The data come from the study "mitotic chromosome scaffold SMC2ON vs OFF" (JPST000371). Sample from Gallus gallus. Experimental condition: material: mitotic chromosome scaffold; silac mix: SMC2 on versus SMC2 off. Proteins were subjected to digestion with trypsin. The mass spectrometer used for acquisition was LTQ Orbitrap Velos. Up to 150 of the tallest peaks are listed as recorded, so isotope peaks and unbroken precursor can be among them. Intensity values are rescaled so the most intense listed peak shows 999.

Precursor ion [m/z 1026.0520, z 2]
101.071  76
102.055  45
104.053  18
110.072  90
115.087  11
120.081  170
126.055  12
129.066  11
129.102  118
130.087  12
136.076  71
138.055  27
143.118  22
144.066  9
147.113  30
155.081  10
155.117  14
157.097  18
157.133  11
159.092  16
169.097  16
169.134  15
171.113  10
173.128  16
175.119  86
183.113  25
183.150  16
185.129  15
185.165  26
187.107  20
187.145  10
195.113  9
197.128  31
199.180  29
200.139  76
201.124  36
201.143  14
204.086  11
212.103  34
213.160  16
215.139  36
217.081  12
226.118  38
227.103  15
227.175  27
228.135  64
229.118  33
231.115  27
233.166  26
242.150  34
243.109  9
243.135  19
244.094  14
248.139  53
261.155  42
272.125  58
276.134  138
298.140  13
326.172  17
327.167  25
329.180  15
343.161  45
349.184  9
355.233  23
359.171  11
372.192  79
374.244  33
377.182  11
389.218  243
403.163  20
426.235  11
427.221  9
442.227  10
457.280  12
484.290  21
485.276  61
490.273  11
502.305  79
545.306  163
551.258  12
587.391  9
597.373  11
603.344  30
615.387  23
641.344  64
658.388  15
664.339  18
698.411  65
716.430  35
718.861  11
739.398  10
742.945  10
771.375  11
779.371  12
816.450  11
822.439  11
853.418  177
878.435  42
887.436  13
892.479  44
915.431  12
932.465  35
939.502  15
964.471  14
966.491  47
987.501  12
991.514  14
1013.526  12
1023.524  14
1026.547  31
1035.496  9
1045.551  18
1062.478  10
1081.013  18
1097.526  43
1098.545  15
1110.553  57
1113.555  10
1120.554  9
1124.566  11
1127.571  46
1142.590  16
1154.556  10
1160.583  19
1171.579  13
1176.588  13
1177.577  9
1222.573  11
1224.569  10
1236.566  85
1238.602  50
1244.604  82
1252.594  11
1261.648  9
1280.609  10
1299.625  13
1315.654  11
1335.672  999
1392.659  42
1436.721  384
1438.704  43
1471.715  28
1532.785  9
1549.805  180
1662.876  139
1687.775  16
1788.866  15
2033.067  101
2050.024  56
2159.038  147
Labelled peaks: 1335.67 [y12] | 1436.72 [y13] | 389.22 [b3] | 1549.81 [y14] | 120.08 [imm. F] | 545.31 [y5] | 1662.88 [y15] | 276.13 [b2] | 175.12 [y1] | 372.19 [b3-NH3] | 502.31 [b4] | 101.07 [a1] | 698.41 [b6-H2O] | 485.28 [b4-NH3] | 1110.55 [y10] | 248.14 [a2] | 1238.60 [y11] | 892.48 [y8] | 226.12 [int. PQ] | 215.14 [int. LT] | 716.43 [b6] | 374.24 [int. FIL] | 197.13 [int. PV] | 199.18 [int. IL-CO] | 227.18 [int. IL] | 327.17 [int. TPQ] | 615.39 [b5] | 484.29 [b4-H2O] | 187.11 [int. VS] | 104.05 [imm. M] | 169.10 [int. VS-H2O] | 1142.59 [b10-NH3] | 658.39 [y6] | 169.13 [int. PV-CO] | 1023.52 [y9] | 457.28 [int. FLPV] | 597.37 [b5-H2O] | 718.86 [y13^2] | 187.15 [int. LT-CO] | 1532.79 [y14-NH3] | 587.39 [a5] | 349.18 [y3]
Putative IDs:
1. QFILLTPQSMSFLPVSSR (prob. 0.99)
Elemental formula: C94H151N23O26S | Share of listed intensity explained: 55% | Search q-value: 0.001 | Protein: Structural maintenance of chromosomes protein 6 (SMC6, E1BWW3) | Location: 1051-1068 | Species: Gallus gallus | Measured neutral mass: 2050.089 Da | Order not shown by the fragments: Q1-F2, S11-F12, P14-V15